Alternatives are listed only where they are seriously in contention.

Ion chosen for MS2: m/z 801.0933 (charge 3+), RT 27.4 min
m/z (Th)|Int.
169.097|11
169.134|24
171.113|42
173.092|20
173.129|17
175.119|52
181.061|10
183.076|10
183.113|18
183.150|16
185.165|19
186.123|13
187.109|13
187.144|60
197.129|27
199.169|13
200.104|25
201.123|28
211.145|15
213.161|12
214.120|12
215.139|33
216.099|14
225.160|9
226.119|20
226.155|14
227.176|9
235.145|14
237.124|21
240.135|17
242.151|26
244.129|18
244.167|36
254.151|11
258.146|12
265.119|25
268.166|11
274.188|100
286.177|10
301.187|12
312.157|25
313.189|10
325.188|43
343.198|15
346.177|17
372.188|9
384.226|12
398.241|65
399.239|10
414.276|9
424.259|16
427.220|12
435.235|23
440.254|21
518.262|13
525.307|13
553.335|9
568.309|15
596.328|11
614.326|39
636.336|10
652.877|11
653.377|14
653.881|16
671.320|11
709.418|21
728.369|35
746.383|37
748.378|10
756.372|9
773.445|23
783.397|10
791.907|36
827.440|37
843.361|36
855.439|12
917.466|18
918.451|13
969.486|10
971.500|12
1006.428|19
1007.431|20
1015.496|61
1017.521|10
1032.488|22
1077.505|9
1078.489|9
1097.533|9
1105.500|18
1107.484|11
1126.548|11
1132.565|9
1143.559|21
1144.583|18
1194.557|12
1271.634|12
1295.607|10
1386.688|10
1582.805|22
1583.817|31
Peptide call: GLATVTYLPVDKQGMVNPQDVR (very strong, 99%)
Molecular formula: C105H173N29O33S
Theoretical neutral mass: 2400.2471 Da
Precursor error: +4.6 ppm
Matched intensity: 36%
Backbone bonds with an ion: 13 of 21
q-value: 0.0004
Organism: Nitrospira moscoviensis
Neutral mass: 2400.258 Da
Peak labels: 175.119 (y1) | 274.188 (y2) | 614.326 (y5) | 728.369 (y6) | 827.440 (y7) | 1015.496 (y9) | 1143.559 (y10) | 636.336 (y11²⁺) | 1386.688 (y12) | 1582.805 (y14) | 791.907 (y14²⁺) | 171.113 (b2) | 242.151 (b3) | 343.198 (b4) | 372.188 (y3-NH3) | 783.397 (y14-NH3²⁺) | 971.500 (y17-H2O²⁺) | 325.188 (b4-H2O) | 424.259 (b5-H2O) | 525.307 (b6-H2O) | 268.166 (int(LAT-H2O)) | 286.177 (int(LAT)) | 312.157 (int(PVD)) | 440.254 (int(PVDK)) | 568.309 (int(PVDKQ)) | 1583.817 (y14+i)

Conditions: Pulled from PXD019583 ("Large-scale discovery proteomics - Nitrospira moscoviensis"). Sample: Nitrospira moscoviensis. Sample details: strain: M-1; genome: NZ_CP011801.1; material: cells; medium: NOB mineral salts medium with nitrite; setting: membrane bioreactor, steady state; extract: membrane protein fraction (DDM solubilised). Enzyme used for proteolysis: trypsin. The instrument was Q Exactive.